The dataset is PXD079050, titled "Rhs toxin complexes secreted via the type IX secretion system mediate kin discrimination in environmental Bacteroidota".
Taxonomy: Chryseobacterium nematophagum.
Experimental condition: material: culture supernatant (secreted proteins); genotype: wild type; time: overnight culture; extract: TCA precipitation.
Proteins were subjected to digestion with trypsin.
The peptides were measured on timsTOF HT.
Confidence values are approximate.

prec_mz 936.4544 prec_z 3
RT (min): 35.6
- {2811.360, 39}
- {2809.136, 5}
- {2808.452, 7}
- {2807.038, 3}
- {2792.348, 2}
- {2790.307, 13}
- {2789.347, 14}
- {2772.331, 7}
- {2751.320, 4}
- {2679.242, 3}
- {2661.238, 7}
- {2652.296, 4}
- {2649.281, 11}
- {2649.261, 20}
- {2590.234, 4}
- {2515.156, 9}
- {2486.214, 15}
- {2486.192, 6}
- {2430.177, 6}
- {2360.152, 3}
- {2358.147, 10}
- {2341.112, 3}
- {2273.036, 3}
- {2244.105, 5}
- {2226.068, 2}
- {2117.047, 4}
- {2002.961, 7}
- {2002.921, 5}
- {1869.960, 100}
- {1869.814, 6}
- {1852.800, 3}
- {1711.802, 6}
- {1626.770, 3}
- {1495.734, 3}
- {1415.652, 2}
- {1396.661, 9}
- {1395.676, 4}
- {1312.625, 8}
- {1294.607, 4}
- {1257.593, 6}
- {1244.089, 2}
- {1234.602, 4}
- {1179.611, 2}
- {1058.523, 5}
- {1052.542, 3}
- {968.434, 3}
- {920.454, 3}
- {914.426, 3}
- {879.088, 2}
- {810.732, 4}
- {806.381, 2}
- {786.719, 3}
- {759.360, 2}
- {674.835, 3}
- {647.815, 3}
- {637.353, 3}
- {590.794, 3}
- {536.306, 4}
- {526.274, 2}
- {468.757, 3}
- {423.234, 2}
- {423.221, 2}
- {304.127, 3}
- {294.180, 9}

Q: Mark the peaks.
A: 294.180: y2 | 304.127: b3-H2O | 423.221: y3 | 468.757: y8++ | 526.274: y9++ | 536.306: y4 | 590.794: y10++ | 637.353: y5 | 647.815: b12-H2O++ | 920.454: y16++ | 968.434: b9 | 1058.523: y18++ | 1234.602: y22-H2O++ | 1257.593: b23++ | 1294.607: b12-H2O | 1312.625: b12 | 1396.661: y12 | 1495.734: y13 | 1711.802: y15 | 2002.961: y17 | 2226.068: y19-H2O | 2244.105: y19 | 2341.112: y20-NH3 | 2358.147: y20 | 2486.214: y22 | 2649.261: y23 | 2661.238: b24

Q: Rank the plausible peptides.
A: GTYGANQLYKN(+0.98)TVTDEDGNKTIEFK (probable, 95%)

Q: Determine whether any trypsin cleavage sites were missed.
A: 2, C-terminal to K10 and K20.

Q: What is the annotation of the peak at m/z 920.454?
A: The ion y16++ accounts for m/z 920.454: the last 16 residues (KNTVTDEDGNKTIEFK), charge 2+.